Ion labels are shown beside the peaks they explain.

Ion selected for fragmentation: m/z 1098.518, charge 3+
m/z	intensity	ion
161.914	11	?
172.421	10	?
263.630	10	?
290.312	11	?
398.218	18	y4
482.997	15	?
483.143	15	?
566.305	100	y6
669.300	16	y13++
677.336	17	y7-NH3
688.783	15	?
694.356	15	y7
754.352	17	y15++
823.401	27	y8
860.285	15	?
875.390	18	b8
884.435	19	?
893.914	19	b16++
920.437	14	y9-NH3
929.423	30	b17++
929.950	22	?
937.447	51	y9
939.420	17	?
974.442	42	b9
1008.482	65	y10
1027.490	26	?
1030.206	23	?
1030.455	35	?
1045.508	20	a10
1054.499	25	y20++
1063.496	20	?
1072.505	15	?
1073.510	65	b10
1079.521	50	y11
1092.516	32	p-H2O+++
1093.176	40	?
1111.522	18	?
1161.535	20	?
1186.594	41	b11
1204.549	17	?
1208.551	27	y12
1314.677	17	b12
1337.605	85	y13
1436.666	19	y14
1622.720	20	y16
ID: VDNDSDKTVVLQEDLDAVEEAANEQPAGGHK (confident, 99%)
Mods: none; Calculated mass: 3292.5331 Da; Intensity explained: 70%; Bonds covered: 17 of 30; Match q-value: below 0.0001; Species: [Clostridium] asparagiforme; Stretches of unproven order: V1-T8, E13-L15, P26-A27, G28-K31

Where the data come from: Recorded for this sample: material: cell lysate; treatment: vehicle (DMSO); time: 4 h. The enzyme used for digestion was trypsin. Mass spectrometer: Orbitrap Fusion.